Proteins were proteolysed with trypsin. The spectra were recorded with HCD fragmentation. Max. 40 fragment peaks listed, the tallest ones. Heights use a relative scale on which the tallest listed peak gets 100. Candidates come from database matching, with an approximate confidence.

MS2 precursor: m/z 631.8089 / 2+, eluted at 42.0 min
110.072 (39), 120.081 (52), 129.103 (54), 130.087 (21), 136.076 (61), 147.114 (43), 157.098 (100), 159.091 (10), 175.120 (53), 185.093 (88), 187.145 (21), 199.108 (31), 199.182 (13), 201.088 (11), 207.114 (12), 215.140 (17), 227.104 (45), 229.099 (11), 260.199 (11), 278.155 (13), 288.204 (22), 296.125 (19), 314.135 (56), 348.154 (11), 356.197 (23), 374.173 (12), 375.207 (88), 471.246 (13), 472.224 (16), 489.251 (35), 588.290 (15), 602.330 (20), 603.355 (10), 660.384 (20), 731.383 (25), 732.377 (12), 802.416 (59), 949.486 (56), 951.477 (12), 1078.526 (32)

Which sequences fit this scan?
SPEFAEINPMK
Probability correct: 99%
Also possible: -

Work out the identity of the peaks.
* 120.08 = immonium F
* 129.10 = y1-H2O
* 130.09 = y1-NH3
* 147.11 = y1
* 157.10 = a2
* 185.09 = b2
* 199.11 = internal-PE-CO
* 201.09 = internal-AE
* 227.10 = internal-PE
* 278.16 = y2
* 296.13 = b3-H2O
* 314.14 = b3
* 348.15 = internal-EFA
* 374.17 = internal-PEF
* 375.21 = y3
* 472.22 = y4-NH3
* 489.25 = y4
* 588.29 = y10++
* 602.33 = y5
* 731.38 = y6
* 802.42 = y7
* 949.49 = y8
* 1078.53 = y9

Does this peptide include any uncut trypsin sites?
Missed cleavages: none.